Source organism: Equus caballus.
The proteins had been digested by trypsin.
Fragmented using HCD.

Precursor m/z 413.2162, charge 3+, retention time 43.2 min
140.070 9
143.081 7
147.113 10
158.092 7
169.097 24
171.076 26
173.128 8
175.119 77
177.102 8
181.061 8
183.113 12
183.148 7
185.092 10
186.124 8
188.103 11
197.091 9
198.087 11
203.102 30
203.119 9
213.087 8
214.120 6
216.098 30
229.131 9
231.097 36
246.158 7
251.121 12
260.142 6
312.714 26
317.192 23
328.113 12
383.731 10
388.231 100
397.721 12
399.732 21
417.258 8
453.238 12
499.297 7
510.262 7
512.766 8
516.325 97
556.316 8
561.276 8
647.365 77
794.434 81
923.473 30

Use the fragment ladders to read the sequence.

Precursor m/z 413.2162, charge 3+, neutral mass 1236.627 Da.

Here is the y series, read from the C-terminus and starting from water plus a proton (19.018):
y1 175.119: +156.101 = R
y2 246.158: +71.039 = A
y3 317.192: +71.034 = A
y4 388.231: +71.039 = A
y5 516.325: +128.094 = K
y6 647.365: +131.040 = M
y7 794.434: +147.069 = F
y8 923.473: +129.039 = E
Spacing between the final y ion and MH+: 314.16 = maybe K + W; order not shown

Reading, N- to C-terminus: (314.16 Da)EFMKAAAR (unresolved stretches are given as masses).

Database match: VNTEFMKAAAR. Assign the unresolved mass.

VNT weighs 314.159, for the gap of 314.16.
Its calculated mass is 1236.628 Da, and the precursor gives 1236.627.

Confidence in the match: 99%
Matched peaks: 143.081 (int AA) | 158.092 (y1-NH3) | 175.119 (y1) | 186.124 (a2) | 188.103 (int NT-CO) | 197.091 (b2-NH3) | 198.087 (int NT-H2O) | 203.102 (int TE-CO) | 213.087 (int TE-H2O) | 214.120 (b2) | 216.098 (int NT) | 229.131 (y2-NH3) | 231.097 (int TE) | 246.158 (y2) | 260.142 (int MK) | 317.192 (y3) | 388.231 (y4) | 397.721 (y7^2) | 453.238 (y8-H2O^2) | 499.297 (y5-NH3) | 512.766 (y9^2) | 516.325 (y5) | 561.276 (y10-NH3^2) | 647.365 (y6) | 794.434 (y7) | 923.473 (y8)